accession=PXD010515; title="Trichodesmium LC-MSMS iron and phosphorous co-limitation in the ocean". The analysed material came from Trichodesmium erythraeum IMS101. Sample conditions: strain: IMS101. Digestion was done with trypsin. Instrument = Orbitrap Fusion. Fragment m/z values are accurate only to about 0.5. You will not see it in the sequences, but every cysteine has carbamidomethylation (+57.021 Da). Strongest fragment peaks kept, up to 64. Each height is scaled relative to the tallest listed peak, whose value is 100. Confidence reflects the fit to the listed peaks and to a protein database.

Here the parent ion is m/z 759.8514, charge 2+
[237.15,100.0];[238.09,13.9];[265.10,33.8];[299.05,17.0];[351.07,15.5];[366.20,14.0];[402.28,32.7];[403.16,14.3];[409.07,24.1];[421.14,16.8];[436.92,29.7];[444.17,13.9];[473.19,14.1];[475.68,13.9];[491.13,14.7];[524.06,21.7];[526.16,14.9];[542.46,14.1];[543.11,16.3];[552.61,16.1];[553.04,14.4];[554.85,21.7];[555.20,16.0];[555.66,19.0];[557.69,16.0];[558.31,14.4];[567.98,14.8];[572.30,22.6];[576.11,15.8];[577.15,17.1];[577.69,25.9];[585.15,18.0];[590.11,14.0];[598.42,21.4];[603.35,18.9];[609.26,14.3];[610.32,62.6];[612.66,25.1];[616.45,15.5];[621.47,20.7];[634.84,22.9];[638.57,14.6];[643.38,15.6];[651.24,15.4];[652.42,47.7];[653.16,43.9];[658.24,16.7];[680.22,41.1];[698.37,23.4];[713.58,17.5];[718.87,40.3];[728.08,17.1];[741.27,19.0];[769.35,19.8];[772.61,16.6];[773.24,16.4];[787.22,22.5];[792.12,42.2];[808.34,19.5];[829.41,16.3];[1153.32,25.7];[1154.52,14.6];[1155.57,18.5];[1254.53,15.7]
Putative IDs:
1. TYTSEEQAYDAIK [fairly high]
Modified residues: none
Chemical formula: C66H99N15O26
Intensity explained: 20%
Bond coverage: 5 of 12
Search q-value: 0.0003
Protein match: Carboxyl-terminal-processing protease (Tery_4518, Q10W72)
Observed mass: 1517.688 Da
Peak annotations:
- a2, 237.15
- b2, 265.10
- b3, 366.20
- y10^2, 577.15
- y5, 609.26
- y6, 680.22
- y7, 808.34
- y10, 1153.32
- y11, 1254.53